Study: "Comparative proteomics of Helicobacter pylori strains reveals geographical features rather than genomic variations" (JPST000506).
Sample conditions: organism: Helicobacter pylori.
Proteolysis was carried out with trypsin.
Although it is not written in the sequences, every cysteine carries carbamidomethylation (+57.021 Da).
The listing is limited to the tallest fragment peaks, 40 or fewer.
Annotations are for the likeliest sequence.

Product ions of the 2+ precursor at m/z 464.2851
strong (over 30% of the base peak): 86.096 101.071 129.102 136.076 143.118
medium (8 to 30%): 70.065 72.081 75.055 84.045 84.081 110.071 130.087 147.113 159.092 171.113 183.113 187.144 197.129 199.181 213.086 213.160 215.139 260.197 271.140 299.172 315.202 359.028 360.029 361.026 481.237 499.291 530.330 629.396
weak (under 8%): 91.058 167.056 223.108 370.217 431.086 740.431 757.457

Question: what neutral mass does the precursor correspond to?
Applying (m/z − 1.00728) × 2 yields 926.556 Da.

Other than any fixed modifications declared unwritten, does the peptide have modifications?
No.

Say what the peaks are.
72.081 is Imm-V | 84.045 is Imm-Q-NH3 | 84.081 is Imm-K-NH3 | 86.096 is Imm-L/I | 101.071 is Imm-Q | 129.102 is y1-H2O | 130.087 is y1-NH3 | 143.118 is a2 | 147.113 is y1 | 171.113 is b2 | 213.160 is internal-VI | 260.197 is y2 | 271.140 is internal-VGN | 299.172 is b3 | 315.202 is y6²⁺ | 530.330 is y5 | 629.396 is y6 | 740.431 is y7-NH3 | 757.457 is y7

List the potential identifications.
- GIQVGNVIK [99%]

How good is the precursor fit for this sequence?
A theoretical m/z of 464.2847 puts the error at +0.8 ppm.

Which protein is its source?
MlaD family protein (RGC53_01655, A0AAW8XDN6, Helicobacter pylori), residues 62 to 70 (other genes whose proteins hold it: 21).

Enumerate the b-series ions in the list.
b2 and b3.